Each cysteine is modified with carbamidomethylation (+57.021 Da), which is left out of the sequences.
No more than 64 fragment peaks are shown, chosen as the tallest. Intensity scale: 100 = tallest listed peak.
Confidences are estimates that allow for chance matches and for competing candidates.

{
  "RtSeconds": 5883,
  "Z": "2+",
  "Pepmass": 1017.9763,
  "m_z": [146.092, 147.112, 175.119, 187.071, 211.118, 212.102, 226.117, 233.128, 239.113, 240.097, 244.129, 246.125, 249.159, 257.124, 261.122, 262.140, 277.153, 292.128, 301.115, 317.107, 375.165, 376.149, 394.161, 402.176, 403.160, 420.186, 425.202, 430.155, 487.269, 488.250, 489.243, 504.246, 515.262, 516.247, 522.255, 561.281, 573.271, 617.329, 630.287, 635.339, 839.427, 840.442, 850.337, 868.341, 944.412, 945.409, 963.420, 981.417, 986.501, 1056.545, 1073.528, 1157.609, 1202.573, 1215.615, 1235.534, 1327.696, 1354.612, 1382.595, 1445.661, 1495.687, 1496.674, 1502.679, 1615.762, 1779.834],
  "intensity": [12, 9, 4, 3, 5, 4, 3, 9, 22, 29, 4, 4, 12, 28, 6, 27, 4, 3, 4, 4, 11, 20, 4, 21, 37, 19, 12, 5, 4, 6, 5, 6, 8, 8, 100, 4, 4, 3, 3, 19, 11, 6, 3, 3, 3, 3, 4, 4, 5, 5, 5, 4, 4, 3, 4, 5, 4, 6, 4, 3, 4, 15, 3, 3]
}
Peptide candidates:
  QQYIGGGEESFGFLPYDK [99%]
Modifications: none | Elemental formula: C94H131N21O30 | Calculated monoisotopic mass: 2033.9371 Da | Precursor error: +0.5 ppm | Backbone bonds with an ion: 13 of 17 | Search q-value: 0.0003 | Observed mass: 2033.938 Da
Labelled peaks: {"y1": 147.112, "int GE": 187.071, "int PY-CO": 233.128, "b2-H2O": 239.113, "b2-NH3": 240.097, "y2-H2O": 244.129, "int YI-CO": 249.159, "b2": 257.124, "int PY": 261.122, "y2": 262.140, "int YI": 277.153, "int QY": 292.128, "int GGGE": 301.115, "int PYD": 376.149, "b3-H2O": 402.176, "b3-NH3": 403.160, "b3": 420.186, "y3": 425.202, "y4-H2O": 504.246, "b4-H2O": 515.262, "b4-NH3": 516.247, "y4": 522.255, "b5-NH3": 573.271, "y5-H2O": 617.329, "b6-NH3": 630.287, "y5": 635.339, "y7": 839.427, "b9-H2O": 944.412, "b9-H2O iso1": 945.409, "y8": 986.501, "y9": 1073.528, "y10": 1202.573, "b12-H2O": 1235.534, "b13-H2O": 1382.595, "y13": 1445.661, "b14-H2O": 1495.687, "b14-NH3": 1496.674, "y14": 1502.679, "y15": 1615.762}

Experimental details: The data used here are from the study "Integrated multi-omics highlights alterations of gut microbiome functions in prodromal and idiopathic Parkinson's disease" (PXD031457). Recorded for this sample: organism: human gut metagenome; material: feces. Peptides were produced with trypsin as the protease. Analysis was carried out on Q Exactive HF.